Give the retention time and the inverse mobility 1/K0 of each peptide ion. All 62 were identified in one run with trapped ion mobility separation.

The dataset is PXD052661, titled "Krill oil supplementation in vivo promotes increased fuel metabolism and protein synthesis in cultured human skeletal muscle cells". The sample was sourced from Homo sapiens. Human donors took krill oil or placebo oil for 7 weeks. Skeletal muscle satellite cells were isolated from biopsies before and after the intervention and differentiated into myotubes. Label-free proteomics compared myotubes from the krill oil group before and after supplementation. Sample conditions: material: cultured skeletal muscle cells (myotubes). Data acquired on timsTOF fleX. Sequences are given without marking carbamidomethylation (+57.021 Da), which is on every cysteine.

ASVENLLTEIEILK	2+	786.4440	55.2	0.971
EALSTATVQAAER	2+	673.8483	17.3	0.882
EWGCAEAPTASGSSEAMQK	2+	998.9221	18.7	1.035
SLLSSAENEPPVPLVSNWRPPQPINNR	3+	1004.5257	43.9	0.928
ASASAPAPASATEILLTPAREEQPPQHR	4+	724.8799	28.3	0.915
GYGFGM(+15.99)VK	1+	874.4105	15.3	1.223
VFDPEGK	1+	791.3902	10.8	1.175
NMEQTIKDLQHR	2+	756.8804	16.9	0.962
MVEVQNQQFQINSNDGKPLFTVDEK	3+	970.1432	34.0	0.931
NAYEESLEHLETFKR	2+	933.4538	26.1	1.053
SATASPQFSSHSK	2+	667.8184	7.7	0.876
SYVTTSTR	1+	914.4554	8.1	1.261
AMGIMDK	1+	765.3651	22.9	1.154
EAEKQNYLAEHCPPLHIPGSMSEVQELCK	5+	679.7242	31.4	0.884
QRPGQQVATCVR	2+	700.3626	8.2	0.876
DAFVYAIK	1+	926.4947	26.8	1.267
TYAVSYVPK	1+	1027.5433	18.4	1.277
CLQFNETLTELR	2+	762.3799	34.3	0.931
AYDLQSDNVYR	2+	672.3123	18.7	0.876
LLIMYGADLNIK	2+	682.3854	40.9	0.911
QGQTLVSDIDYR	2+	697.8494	24.2	0.920
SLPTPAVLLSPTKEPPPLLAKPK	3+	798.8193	39.0	1.012
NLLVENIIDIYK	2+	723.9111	50.0	0.937
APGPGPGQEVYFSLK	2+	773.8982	30.5	0.954
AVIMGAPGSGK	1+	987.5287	14.2	1.274
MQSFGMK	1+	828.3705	13.8	1.208
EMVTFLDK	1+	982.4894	36.6	1.273
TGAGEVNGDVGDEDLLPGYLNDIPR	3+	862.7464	45.8	0.967
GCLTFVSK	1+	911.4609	18.1	1.274
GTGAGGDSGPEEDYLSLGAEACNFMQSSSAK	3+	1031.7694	44.6	1.073
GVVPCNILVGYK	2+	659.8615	32.8	0.858
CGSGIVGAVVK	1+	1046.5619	19.8	1.274
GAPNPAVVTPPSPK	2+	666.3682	19.3	0.884
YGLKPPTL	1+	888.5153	26.7	1.249
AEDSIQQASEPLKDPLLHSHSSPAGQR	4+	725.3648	21.6	0.868
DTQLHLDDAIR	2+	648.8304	24.4	0.884
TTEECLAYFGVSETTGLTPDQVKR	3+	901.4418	35.0	0.991
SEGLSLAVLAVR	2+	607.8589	39.1	0.900
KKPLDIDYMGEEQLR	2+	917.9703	22.8	1.012
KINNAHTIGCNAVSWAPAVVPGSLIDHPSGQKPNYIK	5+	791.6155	31.6	0.928
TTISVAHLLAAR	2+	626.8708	27.8	0.894
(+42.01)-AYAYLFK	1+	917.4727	44.1	1.273
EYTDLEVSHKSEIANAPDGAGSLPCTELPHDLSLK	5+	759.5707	33.7	0.910
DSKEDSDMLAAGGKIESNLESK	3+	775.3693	25.8	0.940
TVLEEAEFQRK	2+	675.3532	16.7	0.902
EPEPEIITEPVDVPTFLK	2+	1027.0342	49.3	1.080
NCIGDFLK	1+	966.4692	27.2	1.270
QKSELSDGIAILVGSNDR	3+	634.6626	33.1	0.866
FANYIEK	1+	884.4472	15.0	1.251
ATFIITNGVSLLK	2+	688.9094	42.3	0.912
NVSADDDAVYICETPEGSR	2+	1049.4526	23.6	1.048
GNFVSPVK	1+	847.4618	14.8	1.207
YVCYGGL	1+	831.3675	25.5	1.206
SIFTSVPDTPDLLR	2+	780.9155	43.5	0.920
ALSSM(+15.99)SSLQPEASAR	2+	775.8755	14.7	0.946
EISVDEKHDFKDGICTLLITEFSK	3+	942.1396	41.0	1.070
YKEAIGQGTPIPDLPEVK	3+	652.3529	30.6	0.871
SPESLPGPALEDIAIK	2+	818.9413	38.0	0.969
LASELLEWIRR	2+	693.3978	38.9	0.917
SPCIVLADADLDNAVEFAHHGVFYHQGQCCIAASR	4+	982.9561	41.1	0.959
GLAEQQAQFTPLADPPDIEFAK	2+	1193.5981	43.8	1.130
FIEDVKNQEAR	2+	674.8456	11.4	0.878